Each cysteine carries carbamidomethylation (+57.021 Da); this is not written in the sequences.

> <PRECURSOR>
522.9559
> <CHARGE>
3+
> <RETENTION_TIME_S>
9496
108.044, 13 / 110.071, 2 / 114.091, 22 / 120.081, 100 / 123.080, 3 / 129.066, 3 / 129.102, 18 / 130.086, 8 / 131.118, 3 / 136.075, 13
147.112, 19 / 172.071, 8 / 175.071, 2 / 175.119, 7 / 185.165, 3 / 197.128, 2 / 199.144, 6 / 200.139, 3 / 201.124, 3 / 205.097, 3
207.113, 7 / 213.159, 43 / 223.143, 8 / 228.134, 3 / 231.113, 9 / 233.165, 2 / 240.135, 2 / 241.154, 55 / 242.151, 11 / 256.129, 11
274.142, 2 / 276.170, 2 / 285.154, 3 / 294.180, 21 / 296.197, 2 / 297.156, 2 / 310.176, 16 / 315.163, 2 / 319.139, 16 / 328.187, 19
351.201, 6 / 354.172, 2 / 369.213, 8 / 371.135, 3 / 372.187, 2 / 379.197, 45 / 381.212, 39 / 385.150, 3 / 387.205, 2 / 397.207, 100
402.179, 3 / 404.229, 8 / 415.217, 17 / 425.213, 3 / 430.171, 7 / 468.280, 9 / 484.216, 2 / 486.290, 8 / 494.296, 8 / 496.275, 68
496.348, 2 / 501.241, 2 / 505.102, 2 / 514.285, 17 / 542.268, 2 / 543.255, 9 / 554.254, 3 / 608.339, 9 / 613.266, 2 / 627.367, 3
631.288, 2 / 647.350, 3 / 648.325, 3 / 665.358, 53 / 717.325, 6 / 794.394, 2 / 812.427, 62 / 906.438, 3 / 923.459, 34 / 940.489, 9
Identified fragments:
147.112,y1
294.180,y2
381.212,y3
494.296,y4
608.339,y5
665.358,y6
812.427,y7
940.489,y8
241.154,b2
328.187,b3
415.217,b4
514.285,b5
627.367,b6
129.102,y1-H2O
130.086,y1-NH3
276.170,y2-H2O
647.350,y6-H2O
923.459,y8-NH3
223.143,b2-H2O
310.176,b3-H2O
397.207,b4-H2O
496.275,b5-H2O
114.091,a1
213.159,a2
486.290,a5
172.071,int. GN
175.071,int. SS
200.139,int. NI-CO
201.124,int. IS
205.097,int. FG
228.134,int. NI
242.151,int. LQ
285.154,int. GNI
297.156,int. NIS-H2O
315.163,int. NIS
319.139,int. FGN
372.187,int. GNIS
120.081,imm F
Rank 1: (ac)-VVSSVLQFGNISFK
Estimated probability: 0.90
PTMs: acetylation on the N-terminus; Chemical formula: C73H115N17O21; Mass error: +0.3 ppm; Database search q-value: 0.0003; Taxon: Mus musculus; Neutral mass: 1565.846 Da; Order not fixed by the main ion series: V1-V2

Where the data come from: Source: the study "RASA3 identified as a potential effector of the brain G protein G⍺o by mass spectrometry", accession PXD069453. Sample organism: Mus musculus. Proteins were subjected to digestion with trypsin. Measurements were performed with Q Exactive Plus as the instrument.